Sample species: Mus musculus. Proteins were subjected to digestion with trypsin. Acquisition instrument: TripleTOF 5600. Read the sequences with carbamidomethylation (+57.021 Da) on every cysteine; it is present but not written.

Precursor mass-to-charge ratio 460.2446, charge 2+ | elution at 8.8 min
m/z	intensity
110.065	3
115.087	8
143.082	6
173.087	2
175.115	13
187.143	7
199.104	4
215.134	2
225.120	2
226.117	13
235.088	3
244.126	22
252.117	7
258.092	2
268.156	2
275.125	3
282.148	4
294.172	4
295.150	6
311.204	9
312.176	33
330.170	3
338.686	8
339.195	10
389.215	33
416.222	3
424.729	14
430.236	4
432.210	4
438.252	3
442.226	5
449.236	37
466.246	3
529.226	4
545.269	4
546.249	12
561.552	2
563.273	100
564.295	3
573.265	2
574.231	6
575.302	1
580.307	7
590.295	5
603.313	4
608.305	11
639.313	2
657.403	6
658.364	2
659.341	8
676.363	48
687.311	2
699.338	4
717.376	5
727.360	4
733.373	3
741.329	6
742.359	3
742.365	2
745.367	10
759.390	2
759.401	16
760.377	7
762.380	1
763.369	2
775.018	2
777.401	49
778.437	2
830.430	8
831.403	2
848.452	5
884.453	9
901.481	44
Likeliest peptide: AATINHHR
Conf.: 99%
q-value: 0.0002; Taxon: Mus musculus
What each peak is: y2 +HR 312.176 | y3 +H 449.236 | y4 +N 563.273 | y4++ 282.148 | y5 +I 676.363 | y5++ 338.686 | y6 +T 777.401 | y6++ 389.215 | y7 +A 848.452 | y7++ 424.729 | b2 +AA 143.082 | b3 +T 244.126 | b6 +INH 608.305 | b7 +H 745.367 | y2-NH3 295.150 | y3-NH3 432.210 | y4-H2O 545.269 | y4-NH3 546.249 | y5-NH3 659.341 | y5-NH3++ 330.170 | y6-H2O 759.401 | y6-NH3 760.377 | y7-H2O 830.430 | y7-NH3++ 416.222 | b3-H2O 226.117 | b6-H2O 590.295 | b7-H2O 727.360 | a2 115.087 | a7 717.376 | internal HH 275.125